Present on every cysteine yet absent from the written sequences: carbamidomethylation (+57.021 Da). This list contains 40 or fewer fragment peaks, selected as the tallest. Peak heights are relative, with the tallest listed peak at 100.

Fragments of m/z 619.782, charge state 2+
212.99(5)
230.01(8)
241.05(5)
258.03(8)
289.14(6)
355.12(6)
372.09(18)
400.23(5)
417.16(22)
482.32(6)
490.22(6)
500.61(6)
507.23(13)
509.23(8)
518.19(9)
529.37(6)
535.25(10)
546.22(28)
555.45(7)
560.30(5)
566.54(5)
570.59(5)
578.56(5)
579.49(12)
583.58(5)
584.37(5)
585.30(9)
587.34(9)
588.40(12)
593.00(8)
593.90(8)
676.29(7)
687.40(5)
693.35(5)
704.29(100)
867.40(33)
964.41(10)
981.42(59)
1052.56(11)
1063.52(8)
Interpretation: WANYSAEQNR - high, 99%
Calculated mass: 1237.5476 Da
Share of listed intensity explained: 74%
Cleavages seen: 7 of 9
Order taken from the database: S5-A6, N9-R10
Labelled peaks: y6 704.29, y8 981.42, y7 867.40, y4 546.22, y3 417.16, b3 372.09, a4 507.23, y9 1052.56, b4 535.25, y8-NH3 964.41, b4-NH3 518.19, b2 258.03, a2 230.01, b6-NH3 676.29, y8-H2O++ 482.32, y2 289.14, b3-NH3 355.12, b6 693.35, y3-NH3 400.23, y6-NH3 687.40, b2-NH3 241.05

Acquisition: Species listed for the study: Mus musculus and Rattus norvegicus. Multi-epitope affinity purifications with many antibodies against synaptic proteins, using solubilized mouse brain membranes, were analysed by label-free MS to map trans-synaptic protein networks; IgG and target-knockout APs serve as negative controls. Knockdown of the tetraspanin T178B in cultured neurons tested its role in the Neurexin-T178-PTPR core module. Experimental condition: material: brain membrane fraction; treatment: affinity purification with anti-XKR6; method: Orbitrap Elite, CID top10. Proteolysis: trypsin. The fragment scans are low resolution (about ±0.5 m/z).